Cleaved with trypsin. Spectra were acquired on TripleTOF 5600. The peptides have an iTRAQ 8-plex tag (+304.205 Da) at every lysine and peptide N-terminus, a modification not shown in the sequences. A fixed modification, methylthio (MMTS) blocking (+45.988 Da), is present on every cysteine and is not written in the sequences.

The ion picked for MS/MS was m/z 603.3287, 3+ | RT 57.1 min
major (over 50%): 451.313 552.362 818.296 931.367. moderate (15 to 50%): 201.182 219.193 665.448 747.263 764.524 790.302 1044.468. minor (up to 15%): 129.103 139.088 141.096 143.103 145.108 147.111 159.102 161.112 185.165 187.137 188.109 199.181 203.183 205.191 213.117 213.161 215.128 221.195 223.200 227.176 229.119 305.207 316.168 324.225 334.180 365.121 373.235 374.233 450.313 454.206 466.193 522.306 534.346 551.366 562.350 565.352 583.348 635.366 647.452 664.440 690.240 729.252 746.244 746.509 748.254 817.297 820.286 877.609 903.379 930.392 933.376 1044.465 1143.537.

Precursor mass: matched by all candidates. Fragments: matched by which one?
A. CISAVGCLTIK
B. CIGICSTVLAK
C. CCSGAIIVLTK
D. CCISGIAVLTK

Answer: C
Ion types: b and y; matched: 4 for A, 2 for B, 12 for C and 7 for D.

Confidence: 99%
Peaks accounted for: 185.165 (int IV-CO), 199.181 (int II-CO), 213.161 (int IV), 227.176 (int II), 324.225 (y3-H2O^2), 451.313 (y1), 454.206 (b1), 534.346 (y2-H2O), 551.366 (y8-NH3^2), 552.362 (y2), 647.452 (y3-H2O), 665.448 (y3), 690.240 (b3), 729.252 (b4-H2O), 746.509 (y4-H2O), 747.263 (b4), 764.524 (y4), 790.302 (a5), 818.296 (b5), 877.609 (y5), 931.367 (b6), 1044.465 (b7), 1143.537 (b8)